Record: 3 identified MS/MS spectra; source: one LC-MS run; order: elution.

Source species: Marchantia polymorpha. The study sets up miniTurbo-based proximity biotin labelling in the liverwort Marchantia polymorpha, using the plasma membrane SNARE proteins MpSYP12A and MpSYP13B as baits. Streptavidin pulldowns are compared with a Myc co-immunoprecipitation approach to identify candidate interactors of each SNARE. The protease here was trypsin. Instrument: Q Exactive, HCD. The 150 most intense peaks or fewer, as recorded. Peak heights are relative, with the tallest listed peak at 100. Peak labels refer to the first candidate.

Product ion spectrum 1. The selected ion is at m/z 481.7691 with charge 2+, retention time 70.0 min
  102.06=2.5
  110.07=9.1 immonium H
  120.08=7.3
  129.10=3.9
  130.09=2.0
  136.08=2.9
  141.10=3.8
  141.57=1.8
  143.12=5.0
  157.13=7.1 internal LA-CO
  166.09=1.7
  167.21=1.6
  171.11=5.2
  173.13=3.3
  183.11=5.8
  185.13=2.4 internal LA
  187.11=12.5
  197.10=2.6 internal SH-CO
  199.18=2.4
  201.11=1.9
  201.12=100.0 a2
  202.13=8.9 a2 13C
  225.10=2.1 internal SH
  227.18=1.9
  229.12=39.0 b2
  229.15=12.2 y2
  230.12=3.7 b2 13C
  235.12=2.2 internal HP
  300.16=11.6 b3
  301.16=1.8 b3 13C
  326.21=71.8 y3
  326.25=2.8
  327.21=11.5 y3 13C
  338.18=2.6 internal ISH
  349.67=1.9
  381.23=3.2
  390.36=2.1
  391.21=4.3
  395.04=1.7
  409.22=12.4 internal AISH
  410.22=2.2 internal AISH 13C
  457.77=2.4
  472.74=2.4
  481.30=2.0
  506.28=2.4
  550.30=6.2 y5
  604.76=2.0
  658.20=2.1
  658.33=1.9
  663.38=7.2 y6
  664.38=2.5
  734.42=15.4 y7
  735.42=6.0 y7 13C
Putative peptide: DLAISHPPL
Match confidence: strong, 95%
Mods: none
Formula: C44H71N11O13
Monoisotopic mass: 961.5233 Da
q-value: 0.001
Cleavage: one end was not made by the enzyme

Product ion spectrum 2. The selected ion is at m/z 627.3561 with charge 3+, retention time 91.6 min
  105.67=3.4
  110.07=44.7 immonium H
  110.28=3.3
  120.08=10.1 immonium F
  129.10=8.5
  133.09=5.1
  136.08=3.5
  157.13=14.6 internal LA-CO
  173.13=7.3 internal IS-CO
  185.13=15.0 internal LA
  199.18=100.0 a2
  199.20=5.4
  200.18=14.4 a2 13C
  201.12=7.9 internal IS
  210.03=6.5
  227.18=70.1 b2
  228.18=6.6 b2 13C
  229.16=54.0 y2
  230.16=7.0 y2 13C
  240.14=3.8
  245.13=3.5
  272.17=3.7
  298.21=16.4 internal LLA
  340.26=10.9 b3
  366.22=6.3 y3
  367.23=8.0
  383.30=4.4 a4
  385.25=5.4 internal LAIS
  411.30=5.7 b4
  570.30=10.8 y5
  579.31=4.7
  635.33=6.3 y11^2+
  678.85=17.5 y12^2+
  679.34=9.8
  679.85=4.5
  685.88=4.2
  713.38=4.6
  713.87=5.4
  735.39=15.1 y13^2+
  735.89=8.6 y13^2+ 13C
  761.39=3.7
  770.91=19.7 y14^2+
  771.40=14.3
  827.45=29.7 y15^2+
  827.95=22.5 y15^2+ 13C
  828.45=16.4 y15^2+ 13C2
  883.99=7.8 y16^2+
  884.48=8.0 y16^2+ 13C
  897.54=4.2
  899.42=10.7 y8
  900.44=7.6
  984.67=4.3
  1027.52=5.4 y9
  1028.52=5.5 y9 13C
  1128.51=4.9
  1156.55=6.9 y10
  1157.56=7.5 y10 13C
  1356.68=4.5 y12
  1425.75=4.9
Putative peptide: ILLAISIEKDVDGFHPL
Match confidence: very strong, 99%
Mods: none
Formula: C88H142N20O25
Monoisotopic mass: 1879.0455 Da
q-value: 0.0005
Cleavage: one end was not made by the enzyme

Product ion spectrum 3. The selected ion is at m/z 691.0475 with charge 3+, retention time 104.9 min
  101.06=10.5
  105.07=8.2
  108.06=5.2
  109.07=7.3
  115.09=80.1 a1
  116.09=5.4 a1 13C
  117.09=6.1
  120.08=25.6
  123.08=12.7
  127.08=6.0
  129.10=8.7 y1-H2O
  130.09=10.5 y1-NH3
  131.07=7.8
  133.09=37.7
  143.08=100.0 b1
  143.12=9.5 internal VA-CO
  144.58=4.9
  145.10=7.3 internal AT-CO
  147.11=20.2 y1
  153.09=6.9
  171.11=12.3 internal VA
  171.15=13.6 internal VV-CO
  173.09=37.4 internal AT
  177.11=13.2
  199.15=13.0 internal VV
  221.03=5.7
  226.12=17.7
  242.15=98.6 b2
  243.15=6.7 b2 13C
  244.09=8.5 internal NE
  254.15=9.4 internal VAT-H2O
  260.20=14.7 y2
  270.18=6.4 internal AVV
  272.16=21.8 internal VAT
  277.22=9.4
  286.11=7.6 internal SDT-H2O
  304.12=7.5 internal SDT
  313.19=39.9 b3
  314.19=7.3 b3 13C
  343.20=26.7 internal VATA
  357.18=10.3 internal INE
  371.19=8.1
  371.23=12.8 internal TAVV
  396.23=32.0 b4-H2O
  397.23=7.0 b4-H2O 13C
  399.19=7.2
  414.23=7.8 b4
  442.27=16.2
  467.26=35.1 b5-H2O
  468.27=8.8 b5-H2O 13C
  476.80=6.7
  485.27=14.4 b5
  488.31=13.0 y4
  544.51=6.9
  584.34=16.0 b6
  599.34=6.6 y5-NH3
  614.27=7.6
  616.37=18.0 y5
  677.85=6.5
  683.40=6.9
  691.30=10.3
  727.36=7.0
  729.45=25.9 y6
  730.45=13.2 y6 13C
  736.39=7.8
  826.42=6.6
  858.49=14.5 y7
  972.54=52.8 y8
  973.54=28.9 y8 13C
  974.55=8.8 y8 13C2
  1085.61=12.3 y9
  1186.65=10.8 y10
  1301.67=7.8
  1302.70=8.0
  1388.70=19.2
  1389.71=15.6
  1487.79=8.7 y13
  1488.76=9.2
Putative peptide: [Carbamyl]-VVATAVVSDTINEIQEVLK
Match confidence: strong, 90%
Mods: carbamylation on the N-terminus
Formula: C90H155N23O32
Monoisotopic mass: 2070.1209 Da
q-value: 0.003